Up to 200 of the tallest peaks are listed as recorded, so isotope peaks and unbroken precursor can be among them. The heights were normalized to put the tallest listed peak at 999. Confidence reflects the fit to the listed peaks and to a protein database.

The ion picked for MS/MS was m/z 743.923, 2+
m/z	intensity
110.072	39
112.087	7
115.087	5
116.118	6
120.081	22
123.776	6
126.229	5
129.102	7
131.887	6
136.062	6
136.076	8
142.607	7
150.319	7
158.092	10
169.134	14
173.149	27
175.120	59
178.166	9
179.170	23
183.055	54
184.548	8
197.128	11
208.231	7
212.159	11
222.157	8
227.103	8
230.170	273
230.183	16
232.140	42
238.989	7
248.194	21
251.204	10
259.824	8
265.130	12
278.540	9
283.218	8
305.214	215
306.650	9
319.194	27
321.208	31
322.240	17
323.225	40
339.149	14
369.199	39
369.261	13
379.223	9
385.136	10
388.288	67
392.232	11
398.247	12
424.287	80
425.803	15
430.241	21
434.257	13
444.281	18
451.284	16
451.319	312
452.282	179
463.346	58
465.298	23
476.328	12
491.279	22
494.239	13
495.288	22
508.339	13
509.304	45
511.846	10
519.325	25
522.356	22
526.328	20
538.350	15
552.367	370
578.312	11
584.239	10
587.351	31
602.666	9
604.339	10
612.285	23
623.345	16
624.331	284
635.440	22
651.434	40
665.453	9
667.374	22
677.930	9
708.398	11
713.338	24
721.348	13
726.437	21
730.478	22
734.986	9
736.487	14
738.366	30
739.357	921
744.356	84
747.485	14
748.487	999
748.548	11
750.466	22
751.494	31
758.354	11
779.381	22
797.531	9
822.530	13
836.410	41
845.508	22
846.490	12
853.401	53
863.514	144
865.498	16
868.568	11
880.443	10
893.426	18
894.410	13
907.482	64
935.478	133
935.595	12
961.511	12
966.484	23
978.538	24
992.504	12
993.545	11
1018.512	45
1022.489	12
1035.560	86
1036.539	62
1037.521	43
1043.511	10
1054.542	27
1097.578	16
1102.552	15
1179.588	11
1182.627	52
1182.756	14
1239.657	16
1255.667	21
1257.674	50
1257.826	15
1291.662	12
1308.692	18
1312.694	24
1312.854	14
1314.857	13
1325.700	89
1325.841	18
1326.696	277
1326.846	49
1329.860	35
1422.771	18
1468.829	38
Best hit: [TMTpro]-FGDDPVTK[TMTpro], almost certain
Monoisotopic mass: 1485.8324 Da; Cleavages seen: 7 of 7; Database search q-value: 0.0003; Observed mass: 1485.831 Da
Annotated peaks:
* 748.49 = y4
* 739.36 = b4
* 552.37 = y2
* 451.32 = y1
* 624.33 = b3
* 305.21 = cleaved tag
* 452.28 = b1
* 863.51 = y5
* 935.48 = b6
* 1035.56 = y7
* 424.29 = a1
* 907.48 = a6
* 1018.51 = b7-H2O
* 509.30 = b2
* 836.41 = b5
* 651.43 = y3
* 978.54 = y6
* 120.08 = imm(F)
* 730.48 = y4-H2O
* 845.51 = y5-H2O
* 169.13 = internal PV-CO
* 721.35 = b4-H2O
* 961.51 = y6-NH3
* 846.49 = y5-NH3
* 197.13 = internal PV
* 385.14 = internal GDDP

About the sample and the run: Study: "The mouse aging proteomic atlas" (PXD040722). The sample originates from Mus musculus. Experimental condition: strain: C57BL/6J; genotype: wild type; mixed in run: ages 6, 15, 24 and 30 months. Digestion: trypsin. Recorded on Orbitrap Fusion Lumos.